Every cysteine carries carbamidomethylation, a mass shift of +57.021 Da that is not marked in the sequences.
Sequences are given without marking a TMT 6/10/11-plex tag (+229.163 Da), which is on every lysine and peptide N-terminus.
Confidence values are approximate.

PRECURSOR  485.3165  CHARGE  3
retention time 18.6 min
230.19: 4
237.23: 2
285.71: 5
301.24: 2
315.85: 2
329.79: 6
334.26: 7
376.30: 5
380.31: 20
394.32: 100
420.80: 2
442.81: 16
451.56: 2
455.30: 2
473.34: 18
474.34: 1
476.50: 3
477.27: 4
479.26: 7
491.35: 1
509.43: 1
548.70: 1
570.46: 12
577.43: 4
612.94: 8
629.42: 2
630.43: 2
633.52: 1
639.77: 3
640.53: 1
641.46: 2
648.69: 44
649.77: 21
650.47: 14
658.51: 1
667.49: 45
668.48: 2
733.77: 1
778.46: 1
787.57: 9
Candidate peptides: {"AKEPPPK": "high"}
Precursor error: +0.3 ppm | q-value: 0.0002 | Neutral mass: 1452.928 Da | Order not shown by the fragments: none
Identified fragments: 237.23 is y2++, 285.71 is y3++, 329.79 is b2++, 334.26 is y4++, 376.30 is y1, 394.32 is b3++, 442.81 is b4++, 473.34 is y2, 474.34 is y2 13C, 570.46 is y3, 577.43 is y6++, 650.47 is y4-NH3, 667.49 is y4, 668.48 is y4 13C, 787.57 is b3

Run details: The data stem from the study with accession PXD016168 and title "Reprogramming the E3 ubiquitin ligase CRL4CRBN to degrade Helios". In terms of species, the sample is from Homo sapiens. Digest: trypsin. MS/MS on Orbitrap Fusion Lumos, fragmentation by CID. Fragment tolerance: 0.5 m/z.